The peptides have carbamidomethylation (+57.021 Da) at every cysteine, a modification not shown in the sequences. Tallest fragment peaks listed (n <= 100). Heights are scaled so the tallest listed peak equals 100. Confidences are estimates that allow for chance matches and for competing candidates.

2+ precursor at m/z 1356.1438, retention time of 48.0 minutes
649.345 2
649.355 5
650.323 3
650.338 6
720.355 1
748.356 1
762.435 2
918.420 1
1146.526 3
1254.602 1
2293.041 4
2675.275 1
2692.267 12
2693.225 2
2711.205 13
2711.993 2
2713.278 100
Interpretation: FGTINNTSTGTAGYEDFTAISTNVTK selected as M+1
Est. probability: 35%
Fragment annotation: y6 649.355, b7 748.356, y7 762.435, b9-H2O 918.420, y22^2 1146.526

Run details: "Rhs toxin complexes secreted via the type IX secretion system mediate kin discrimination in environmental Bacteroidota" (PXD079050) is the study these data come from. This sample is of Chryseobacterium nematophagum origin. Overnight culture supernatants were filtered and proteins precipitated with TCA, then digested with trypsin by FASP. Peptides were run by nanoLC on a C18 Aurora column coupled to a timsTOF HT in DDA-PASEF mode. Protein digestion was performed with trypsin. Mass spectrometer: timsTOF HT.